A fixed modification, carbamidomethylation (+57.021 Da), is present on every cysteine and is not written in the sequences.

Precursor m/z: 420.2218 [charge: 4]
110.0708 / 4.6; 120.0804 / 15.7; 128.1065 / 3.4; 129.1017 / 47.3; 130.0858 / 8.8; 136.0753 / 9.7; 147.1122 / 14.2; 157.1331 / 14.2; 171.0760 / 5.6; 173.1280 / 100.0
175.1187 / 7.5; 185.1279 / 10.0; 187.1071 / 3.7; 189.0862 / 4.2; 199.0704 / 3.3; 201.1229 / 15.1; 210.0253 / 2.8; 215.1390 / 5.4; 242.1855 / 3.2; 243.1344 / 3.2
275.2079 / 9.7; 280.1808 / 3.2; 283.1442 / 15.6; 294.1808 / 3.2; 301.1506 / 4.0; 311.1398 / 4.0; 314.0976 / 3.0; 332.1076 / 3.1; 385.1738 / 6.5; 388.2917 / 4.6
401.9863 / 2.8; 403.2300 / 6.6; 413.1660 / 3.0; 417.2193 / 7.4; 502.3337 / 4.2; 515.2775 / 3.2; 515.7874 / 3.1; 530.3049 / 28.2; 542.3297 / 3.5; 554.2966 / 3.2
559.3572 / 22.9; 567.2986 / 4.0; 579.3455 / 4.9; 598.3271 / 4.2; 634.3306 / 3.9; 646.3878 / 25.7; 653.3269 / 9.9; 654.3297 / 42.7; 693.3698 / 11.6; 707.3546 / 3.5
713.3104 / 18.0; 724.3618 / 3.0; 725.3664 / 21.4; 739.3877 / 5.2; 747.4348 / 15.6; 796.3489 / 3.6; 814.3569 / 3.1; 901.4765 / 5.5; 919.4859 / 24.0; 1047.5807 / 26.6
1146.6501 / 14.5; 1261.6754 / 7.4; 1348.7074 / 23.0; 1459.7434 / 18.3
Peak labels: 147.1122 (y1+ +K), 275.2079 (y2+ +K), 388.2917 (y3+ +L), 502.3337 (y4+ +N), 559.3572 (y5+ +G), 280.1808 (y5++), 646.3878 (y6+ +S), 747.4348 (y7+ +T), 919.4859 (y9+ +GD), 1047.5807 (y10+ +K), 1146.6501 (y11+ +V), 1261.6754 (y12+ +D), 1348.7074 (y13+ +S), 201.1229 (b2+ +SL), 129.1017 (y1-H2O+), 130.0858 (y1-NH3+), 542.3297 (y5-NH3+), 901.4765 (y9-H2O+), 1459.7434 (y14-H2O+), 173.1280 (a2+), 171.0760 (internal TS-H2O), 189.0862 (internal TS), 215.1390 (internal LE-CO), 242.1855 (internal LK), 243.1344 (internal LE), 301.1506 (internal KGD), 314.0976 (internal ESD-H2O), 332.1076 (internal ESD)
Peptide call: SLESDVKGDTSGNLKK [99%]
Calculated mass: 1676.8581 Da | Error: +0.0 ppm | Explained intensity: 59% | Protein match: Annexin A13 (ANXA13, P27216) | Taxon: Homo sapiens | Residues the ladder does not order: S1-L2, G8-D9

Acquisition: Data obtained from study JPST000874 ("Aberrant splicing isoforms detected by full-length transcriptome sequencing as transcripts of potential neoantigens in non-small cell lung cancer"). The origin of the sample is Homo sapiens. Sample conditions: material: cultured cells; health: non-small cell lung cancer; strain: VMRC-LCD; extract: tryptic peptides, SCX-StageTip fractionated. Digest: trypsin. The peptides were measured on Orbitrap Fusion Lumos.